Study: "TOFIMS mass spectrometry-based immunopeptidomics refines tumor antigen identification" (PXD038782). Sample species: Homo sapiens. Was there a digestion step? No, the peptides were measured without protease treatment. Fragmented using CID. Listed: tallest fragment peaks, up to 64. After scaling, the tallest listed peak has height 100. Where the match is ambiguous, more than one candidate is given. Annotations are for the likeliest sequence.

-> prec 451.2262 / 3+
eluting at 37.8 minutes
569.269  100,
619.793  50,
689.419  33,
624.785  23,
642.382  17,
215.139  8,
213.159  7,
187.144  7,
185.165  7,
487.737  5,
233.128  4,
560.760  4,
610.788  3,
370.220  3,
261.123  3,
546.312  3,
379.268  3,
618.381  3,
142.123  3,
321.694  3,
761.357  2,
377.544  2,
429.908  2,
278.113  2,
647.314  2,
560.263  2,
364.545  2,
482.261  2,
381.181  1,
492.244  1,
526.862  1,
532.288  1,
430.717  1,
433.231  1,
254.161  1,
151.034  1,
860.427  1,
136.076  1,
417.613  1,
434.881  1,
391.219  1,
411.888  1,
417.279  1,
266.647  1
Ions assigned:
136.076	imm. Y
187.144	a2
215.139	b2
266.647	y4++
278.113	int YN
381.181	y6++
430.717	y7++
487.737	y8++
492.244	b4
532.288	y4
560.263	y9-H2O++
560.760	y9-NH3++
569.269	y9++
610.788	y10-H2O++
619.793	y10++
647.314	y5
761.357	y6
860.427	y7
Match: ITYNVNDTFHK, probability 99%
Modifications: none; Formula: C61H90N16O19; Calculated mass: 1350.6568 Da; Error: -0.0 ppm; Backbone bonds with an ion: 7 of 10; Order taken from the database: T8-K11